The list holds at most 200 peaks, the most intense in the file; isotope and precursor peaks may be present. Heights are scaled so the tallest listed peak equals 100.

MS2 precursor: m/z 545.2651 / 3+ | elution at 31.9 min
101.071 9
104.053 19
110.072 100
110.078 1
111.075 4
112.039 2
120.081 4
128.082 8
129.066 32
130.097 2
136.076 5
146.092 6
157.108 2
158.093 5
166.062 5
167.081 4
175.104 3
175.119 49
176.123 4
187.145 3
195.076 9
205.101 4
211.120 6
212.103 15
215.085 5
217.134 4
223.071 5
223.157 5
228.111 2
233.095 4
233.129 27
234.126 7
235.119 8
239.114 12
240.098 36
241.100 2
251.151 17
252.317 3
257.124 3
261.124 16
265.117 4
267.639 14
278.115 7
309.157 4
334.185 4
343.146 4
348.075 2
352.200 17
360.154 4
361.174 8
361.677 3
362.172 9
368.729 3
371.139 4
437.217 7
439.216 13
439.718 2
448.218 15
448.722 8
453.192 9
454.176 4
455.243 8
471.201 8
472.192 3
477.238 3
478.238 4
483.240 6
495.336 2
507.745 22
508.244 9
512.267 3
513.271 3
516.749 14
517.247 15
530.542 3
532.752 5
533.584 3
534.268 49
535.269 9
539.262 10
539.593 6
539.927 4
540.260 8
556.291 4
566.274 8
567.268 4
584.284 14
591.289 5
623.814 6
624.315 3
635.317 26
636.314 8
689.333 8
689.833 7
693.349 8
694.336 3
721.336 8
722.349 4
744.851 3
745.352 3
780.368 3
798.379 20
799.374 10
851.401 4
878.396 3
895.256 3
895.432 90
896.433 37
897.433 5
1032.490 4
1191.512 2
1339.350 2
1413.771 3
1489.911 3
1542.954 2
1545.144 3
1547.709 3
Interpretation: QQMTLHPYTPFDR - 0.99
PTMs: none; Calculated mass: 1632.7719 Da; Error: +1.0 ppm; Intensity explained: 75%; Backbone bonds with an ion: 9 of 12; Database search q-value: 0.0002; Protein match: Venom factor isoform X1 (LOC106592053, A0ABM3DZ83); Taxon: Salmo salar; Residues whose order the peaks leave open: T4-L5, F11-D12
Fragment matches: y1 +R at 175.119 | y3 +FD at 437.217 | y4 +P at 534.268 | y4++ at 267.639 | y5 +T at 635.317 | y6 +Y at 798.379 | y7 +P at 895.432 | y7++ at 448.218 | y8 +H at 1032.490 | y8++ at 516.749 | y10++ +TL at 623.814 | y11++ +M at 689.333 | b2 +QQ at 257.124 | y1-H2O at 157.108 | y1-NH3 at 158.093 | y5-H2O++ at 309.157 | y6-H2O at 780.368 | y7-H2O++ at 439.216 | y8-H2O++ at 507.745 | y12-NH3++ at 744.851 | b2-H2O at 239.114 | b2-NH3 at 240.098 | b3-NH3 at 371.139 | b4-H2O at 471.201 | b5-H2O at 584.284 | b6-H2O++ at 361.174 | a1 at 101.071 | prec-H2O+++ at 539.262 | internal MT-CO at 205.101 | internal MT-H2O at 215.085 | internal LH-CO at 223.157 | internal MT at 233.095 | internal PY-CO at 233.129 | internal HP at 235.119 | internal LH at 251.151 | internal PY at 261.124 | internal YT at 265.117 | internal TLH-H2O at 334.185 | internal TLH at 352.200 | internal PFD at 360.154 | internal PYT at 362.172 | internal MTLH at 483.240 | imm M at 104.053 | imm H at 110.072 | imm F at 120.081 | imm Y at 136.076 | imm H iso1 at 111.075 | y1 iso1 at 176.123 | b2-NH3 iso1 at 241.100 | b6-H2O++ iso1 at 361.677 | y7-H2O++ iso1 at 439.718 | y7++ iso1 at 448.722 | y8-H2O++ iso1 at 508.244 | y8++ iso1 at 517.247 | y4 iso1 at 535.269 | prec-H2O+++ iso1 at 539.593 | prec-H2O+++ iso2 at 539.927 | y10++ iso1 at 624.315 | y11++ iso1 at 689.833 | y12-NH3++ iso1 at 745.352 | y7 iso1 at 896.433 | y7 iso2 at 897.433

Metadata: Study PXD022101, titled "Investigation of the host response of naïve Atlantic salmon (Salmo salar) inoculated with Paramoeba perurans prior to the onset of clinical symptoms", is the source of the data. Sample organism: Salmo salar. Experimental condition: material: blood serum. Protease used: trypsin. The mass spectrometer used was Q Exactive, with HCD as the fragmentation method.